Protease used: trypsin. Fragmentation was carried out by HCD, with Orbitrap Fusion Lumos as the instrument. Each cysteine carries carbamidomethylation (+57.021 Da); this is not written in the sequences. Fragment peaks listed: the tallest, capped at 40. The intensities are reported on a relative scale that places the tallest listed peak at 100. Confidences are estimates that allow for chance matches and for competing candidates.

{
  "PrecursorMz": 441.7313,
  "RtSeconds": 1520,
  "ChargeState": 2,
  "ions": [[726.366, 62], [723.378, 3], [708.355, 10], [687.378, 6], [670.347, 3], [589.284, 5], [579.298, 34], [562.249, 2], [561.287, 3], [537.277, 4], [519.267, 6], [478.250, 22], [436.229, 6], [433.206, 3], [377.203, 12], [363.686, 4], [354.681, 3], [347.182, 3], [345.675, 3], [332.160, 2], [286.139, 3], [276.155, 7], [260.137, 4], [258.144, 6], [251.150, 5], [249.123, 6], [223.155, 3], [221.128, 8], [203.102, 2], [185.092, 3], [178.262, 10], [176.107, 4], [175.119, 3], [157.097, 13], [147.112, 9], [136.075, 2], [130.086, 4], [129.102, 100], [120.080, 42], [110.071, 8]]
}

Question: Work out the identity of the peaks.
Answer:
- 147.112: y1
- 276.155: y2
- 377.203: y3
- 478.250: y4
- 579.298: y5
- 726.366: y6
- 363.686: y6²⁺
- 157.097: b2
- 130.086: y1-NH3
- 258.144: y2-H2O
- 561.287: y5-H2O
- 708.355: y6-H2O
- 354.681: y6-H2O²⁺
- 129.102: a2
- 185.092: int. TT-H2O
- 203.102: int. TT
- 221.128: int. FT-CO
- 249.123: int. FT
- 120.080: immonium F

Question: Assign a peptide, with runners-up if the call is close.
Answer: GVFTTTEK
Match probability: 0.99

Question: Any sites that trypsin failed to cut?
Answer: It has none.

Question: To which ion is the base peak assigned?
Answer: The peak at m/z 129.102 is the ion a2, which here means the first 2 residues (GV), charge 1+, minus CO.

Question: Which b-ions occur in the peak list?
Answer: b2.

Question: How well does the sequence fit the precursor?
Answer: m/z calculated: 441.7320. Resulting error: -1.6 ppm.